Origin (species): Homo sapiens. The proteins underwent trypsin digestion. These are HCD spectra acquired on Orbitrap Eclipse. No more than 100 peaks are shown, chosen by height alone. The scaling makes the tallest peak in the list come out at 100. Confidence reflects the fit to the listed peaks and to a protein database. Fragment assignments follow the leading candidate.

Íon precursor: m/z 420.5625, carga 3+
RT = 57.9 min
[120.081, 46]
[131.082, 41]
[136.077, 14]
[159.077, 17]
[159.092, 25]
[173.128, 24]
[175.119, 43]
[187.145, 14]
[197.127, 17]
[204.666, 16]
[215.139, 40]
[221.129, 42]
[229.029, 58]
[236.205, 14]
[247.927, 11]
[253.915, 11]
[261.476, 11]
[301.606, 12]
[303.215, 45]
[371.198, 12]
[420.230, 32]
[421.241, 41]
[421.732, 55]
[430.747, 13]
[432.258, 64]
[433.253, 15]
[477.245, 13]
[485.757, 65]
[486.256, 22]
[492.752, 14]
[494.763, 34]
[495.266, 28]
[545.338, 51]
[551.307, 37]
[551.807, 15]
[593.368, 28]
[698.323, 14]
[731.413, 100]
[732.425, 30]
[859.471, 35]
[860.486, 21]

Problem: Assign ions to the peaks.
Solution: a2 (131.082), b2 (159.077), immonium W (159.092), y1 (175.119), internal TL-CO (187.145), internal TL-H2O (197.127), internal TL (215.139), y2 (303.215), y3 (432.258), y7-H2O++ (485.757), y7-H2O++ isotope (486.256), y7++ (494.763), y7++ isotope (495.266), y4 (545.338), y8++ (551.307), y8++ isotope (551.807), b6-NH3 (698.323), y5 (731.413), y6 (859.471)

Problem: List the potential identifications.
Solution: GTLEQWIEKR
Confidence: 99%
Next best: none found